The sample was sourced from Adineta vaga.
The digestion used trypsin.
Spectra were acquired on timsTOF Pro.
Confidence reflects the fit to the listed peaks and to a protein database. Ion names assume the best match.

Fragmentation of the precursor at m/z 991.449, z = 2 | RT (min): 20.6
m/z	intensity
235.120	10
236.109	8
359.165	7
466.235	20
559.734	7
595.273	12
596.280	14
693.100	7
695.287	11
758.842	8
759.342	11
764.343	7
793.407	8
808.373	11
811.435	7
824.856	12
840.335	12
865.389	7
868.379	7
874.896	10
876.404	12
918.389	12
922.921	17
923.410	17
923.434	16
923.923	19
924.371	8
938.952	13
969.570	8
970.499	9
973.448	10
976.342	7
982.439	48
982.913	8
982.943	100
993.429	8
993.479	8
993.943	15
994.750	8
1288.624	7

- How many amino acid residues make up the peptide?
  It contains 18 residues.

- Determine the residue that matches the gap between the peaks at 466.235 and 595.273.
  Gap: 129.038 | Match: glutamate (E) | Residue mass: 129.043

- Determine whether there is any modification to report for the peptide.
  No modifications to list.

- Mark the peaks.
  466.24,y4
595.27,y5
793.41,y7
1288.62,y12
922.92,y17 2+
235.12,b2
924.37,b8
559.73,b10 2+
758.84,b14 2+
918.39,b17 2+
808.37,y15-NH3 2+
865.39,y16-H2O 2+
982.44,precursor-H2O 2+
982.94,precursor-NH3 2+
759.34,b14 2+ isotope

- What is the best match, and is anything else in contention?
  HPDQSETEGHAVVEMSTK
Confidence: almost certain

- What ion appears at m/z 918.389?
  m/z: 918.389 | Ion: b17 2+ | Description: the first 17 residues (HPDQSETEGHAVVEMST), charge 2+